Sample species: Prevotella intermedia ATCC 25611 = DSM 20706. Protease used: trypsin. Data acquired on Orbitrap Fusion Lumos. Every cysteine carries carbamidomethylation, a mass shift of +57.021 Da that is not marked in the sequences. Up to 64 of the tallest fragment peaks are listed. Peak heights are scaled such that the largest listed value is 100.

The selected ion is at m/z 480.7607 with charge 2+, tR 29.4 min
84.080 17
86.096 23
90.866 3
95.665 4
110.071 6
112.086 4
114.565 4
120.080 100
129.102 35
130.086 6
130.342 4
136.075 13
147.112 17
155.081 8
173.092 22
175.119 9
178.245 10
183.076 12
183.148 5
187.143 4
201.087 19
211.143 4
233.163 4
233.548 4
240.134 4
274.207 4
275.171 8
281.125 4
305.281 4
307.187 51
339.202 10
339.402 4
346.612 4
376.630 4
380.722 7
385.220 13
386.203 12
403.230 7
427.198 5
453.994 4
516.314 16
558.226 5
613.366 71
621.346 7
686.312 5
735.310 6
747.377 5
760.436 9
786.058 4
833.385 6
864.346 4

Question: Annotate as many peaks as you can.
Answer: 147.112 (y1 +K), 275.171 (y2 +Q), 403.230 (y3 +Q), 516.314 (y4 +L), 613.366 (y5 +P), 307.187 (y5^2+), 760.436 (y6 +F), 380.722 (y6^2+), 201.087 (b2 +EA), 129.102 (y1-H2O), 130.086 (y1-NH3), 385.220 (y3-H2O), 386.203 (y3-NH3), 183.076 (b2-H2O), 427.198 (b4-H2O), 173.092 (a2), 183.148 (internal-PL-CO), 211.143 (internal-PL), 339.202 (internal-PLQ), 84.080 (imm(K-NH3)), 86.096 (imm(L/I)), 120.080 (imm(F))

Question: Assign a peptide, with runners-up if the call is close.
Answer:
1) EAFPLQQK, secure

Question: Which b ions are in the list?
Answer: b2.